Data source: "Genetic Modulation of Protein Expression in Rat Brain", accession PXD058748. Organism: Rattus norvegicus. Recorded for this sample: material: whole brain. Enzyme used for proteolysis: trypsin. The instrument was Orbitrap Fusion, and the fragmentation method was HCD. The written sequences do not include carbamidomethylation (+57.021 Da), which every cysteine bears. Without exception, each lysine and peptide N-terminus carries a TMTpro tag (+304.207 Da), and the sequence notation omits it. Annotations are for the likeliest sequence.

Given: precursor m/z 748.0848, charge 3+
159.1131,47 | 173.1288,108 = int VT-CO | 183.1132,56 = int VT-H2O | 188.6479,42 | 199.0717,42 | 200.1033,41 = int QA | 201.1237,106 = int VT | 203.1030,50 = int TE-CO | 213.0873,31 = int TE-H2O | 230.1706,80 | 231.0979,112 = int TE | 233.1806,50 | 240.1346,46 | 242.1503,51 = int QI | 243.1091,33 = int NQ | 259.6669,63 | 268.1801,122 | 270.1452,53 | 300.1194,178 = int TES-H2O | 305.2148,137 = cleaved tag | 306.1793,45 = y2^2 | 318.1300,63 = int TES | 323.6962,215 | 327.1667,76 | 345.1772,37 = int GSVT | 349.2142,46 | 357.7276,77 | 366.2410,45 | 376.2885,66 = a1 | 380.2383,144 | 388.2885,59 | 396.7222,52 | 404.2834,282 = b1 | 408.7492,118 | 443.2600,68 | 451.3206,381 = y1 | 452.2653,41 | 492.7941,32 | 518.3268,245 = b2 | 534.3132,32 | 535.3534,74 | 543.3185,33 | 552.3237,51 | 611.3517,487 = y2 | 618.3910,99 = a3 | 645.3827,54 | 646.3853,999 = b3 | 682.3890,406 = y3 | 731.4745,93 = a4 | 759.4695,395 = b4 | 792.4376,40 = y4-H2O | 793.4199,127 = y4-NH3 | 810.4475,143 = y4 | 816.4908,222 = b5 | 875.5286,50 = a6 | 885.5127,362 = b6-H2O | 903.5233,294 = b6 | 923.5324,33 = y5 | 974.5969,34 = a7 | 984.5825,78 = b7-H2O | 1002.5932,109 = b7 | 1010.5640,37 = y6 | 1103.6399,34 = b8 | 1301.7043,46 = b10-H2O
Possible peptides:
#1 VNQIGSVTESLQACK, medium, 65%
#2 VNQIGSVTESIQACK, very low, 35%